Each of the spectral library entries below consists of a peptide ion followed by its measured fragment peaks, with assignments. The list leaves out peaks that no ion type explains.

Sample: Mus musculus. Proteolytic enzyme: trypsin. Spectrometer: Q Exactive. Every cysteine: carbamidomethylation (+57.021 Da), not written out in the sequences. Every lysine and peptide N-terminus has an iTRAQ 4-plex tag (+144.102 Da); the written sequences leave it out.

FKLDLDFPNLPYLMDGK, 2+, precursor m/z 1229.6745
[
120.080 <39> [imm(F)]
136.076 <74> [imm(Y)]
145.109 <243> [intact tag]
212.103 <153> [PN internal]
233.128 <76> [PY-28 internal]
261.123 <132> [PY internal]
291.215 <145> [y1]
292.177 <40> [b1]
325.187 <95> [PNL internal]
344.144 <21> [DLD internal]
348.236 <999> [y2]
359.170 <30> [FPN internal]
374.207 <110> [LPY internal]
463.264 <199> [y3]
472.254 <30> [FPNL internal]
501.314 <50> [KLD internal]
536.378 <103> [a2]
564.375 <331> [b2]
576.290 <36> [y4-18]
594.304 <243> [y4]
620.274 <45> [PYLMD internal]
632.865 <41> [b8^2]
649.463 <85> [a3]
677.461 <146> [b3]
689.381 <37> [y5-18]
689.884 <77> [b9^2]
707.388 <167> [y5]
746.427 <32> [b10^2]
792.486 <640> [b4]
870.453 <59> [y6]
877.573 <32> [a5]
905.570 <124> [b5]
949.492 <55> [y7-18]
967.504 <415> [y7]
1002.586 <24> [b6-18]
1020.596 <728> [b6]
1080.586 <43> [y8]
1139.668 <80> [a7]
1167.667 <128> [b7]
1291.684 <67> [y10]
1378.761 <72> [b9]
1438.755 <21> [y11]
]
Confidence: 99%

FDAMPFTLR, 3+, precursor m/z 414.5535
[
104.053 <249> [imm(M)]
120.081 <854> [imm(F)]
145.108 <440> [intact tag]
158.092 <102> [y1-17]
175.119 <366> [y1]
187.144 <143> [TL-28 internal]
197.128 <46> [TL-18 internal]
215.139 <74> [TL internal]
217.133 <228> [PF-28 internal]
221.128 <34> [FT-28 internal]
231.112 <43> [FT-18 internal]
245.128 <124> [PF internal]
249.123 <50> [FT internal]
271.176 <98> [y2-17]
288.202 <105> [y2]
292.177 <95> [b1]
317.189 <23> [y5^2]
328.164 <40> [PFT-18 internal]
346.175 <86> [PFT internal]
372.224 <50> [y3-17]
389.250 <308> [y3]
407.204 <999> [b2]
450.247 <100> [a3]
478.241 <665> [b3]
518.308 <52> [y4-18]
519.293 <33> [y4-17]
536.319 <465> [y4]
581.285 <35> [a4]
609.282 <82> [b4]
615.361 <48> [y5-18]
616.349 <53> [y5-17]
633.371 <501> [y5]
]
Confidence: 99%

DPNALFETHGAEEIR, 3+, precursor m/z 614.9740
[
102.055 <125> [imm(E)]
110.071 <785> [imm(H)]
120.081 <529> [imm(F)]
145.108 <555> [intact tag]
158.092 <159> [y1-17]
175.119 <922> [y1]
232.141 <155> [a1]
260.136 <408> [b1]
283.139 <262> [PNA internal]
288.203 <448> [y2]
406.206 <237> [y7^2]
417.246 <115> [y3]
471.232 <164> [b3]
514.277 <127> [a4]
542.271 <514> [b4]
617.328 <102> [y5]
655.352 <409> [b5]
674.347 <999> [y6]
802.420 <193> [b6]
811.407 <367> [y7]
912.453 <272> [y8]
931.463 <103> [b7]
1041.491 <198> [y9]
1188.563 <195> [y10]
]
Confidence: 99%

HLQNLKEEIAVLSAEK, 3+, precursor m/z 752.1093
[
110.071 <248> [imm(H)]
145.108 <365> [intact tag]
242.149 <53> [LQ internal]
254.172 <66> [a1]
282.168 <200> [b1]
291.215 <999> [y1]
356.192 <54> [LQN internal]
395.253 <89> [b2]
402.246 <153> [y2-18]
420.257 <327> [y2]
474.263 <73> [y3-17]
491.295 <354> [y3]
511.821 <151> [b6^2]
523.313 <83> [b3]
560.319 <67> [y4-18]
561.301 <84> [y4-17]
576.344 <196> [b7^2]
578.327 <721> [y4]
628.390 <47> [QNLK internal]
637.353 <130> [b4]
640.864 <826> [b8^2]
644.375 <61> [LKEE internal]
691.411 <568> [y5]
697.406 <380> [b9^2]
732.423 <47> [b5-18]
732.924 <427> [b10^2]
750.438 <83> [b5]
782.459 <67> [b11^2]
790.479 <236> [y6]
861.516 <306> [y7]
922.023 <90> [y14-17^2]
930.539 <63> [y14^2]
974.599 <96> [y8]
987.082 <127> [y15^2]
1103.649 <61> [y9]
1232.685 <75> [y10]
1280.717 <46> [b8]
]
Confidence: 99%